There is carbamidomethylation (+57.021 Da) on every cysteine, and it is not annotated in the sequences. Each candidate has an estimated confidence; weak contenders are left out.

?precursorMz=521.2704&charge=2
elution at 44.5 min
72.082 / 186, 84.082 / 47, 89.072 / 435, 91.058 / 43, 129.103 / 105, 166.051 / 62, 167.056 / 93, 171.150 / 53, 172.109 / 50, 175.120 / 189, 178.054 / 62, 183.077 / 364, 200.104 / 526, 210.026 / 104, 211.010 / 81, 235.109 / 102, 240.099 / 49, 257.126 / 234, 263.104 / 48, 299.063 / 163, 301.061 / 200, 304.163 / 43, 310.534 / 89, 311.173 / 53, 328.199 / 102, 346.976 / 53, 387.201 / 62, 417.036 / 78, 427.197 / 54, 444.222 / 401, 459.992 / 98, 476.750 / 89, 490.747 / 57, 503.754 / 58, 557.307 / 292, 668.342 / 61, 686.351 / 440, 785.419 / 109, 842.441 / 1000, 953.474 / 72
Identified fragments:
175.120 y1 +R
387.201 y3 +PD
444.222 y4 +G
557.307 y5 +I
686.351 y6 +E
785.419 y7 +V
842.441 y8 +G
200.104 b2 +AQ
257.126 b3 +G
427.197 y4-NH3
668.342 y6-H2O
953.474 y9-NH3
476.750 y9-H2O++
183.077 b2-NH3
240.099 b3-NH3
172.109 a2
72.082 immonium V
Suggested sequence: AQGVEIGPDR [confident, 99%]
PTMs: none | Formula: C43H72N14O16 | Share of listed intensity explained: 65% | Measured neutral mass: 1040.526 Da | Order not fixed by the main ion series: A1-Q2, P8-D9

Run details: Digestion protease: trypsin. What were the spectra measured on? Q Exactive.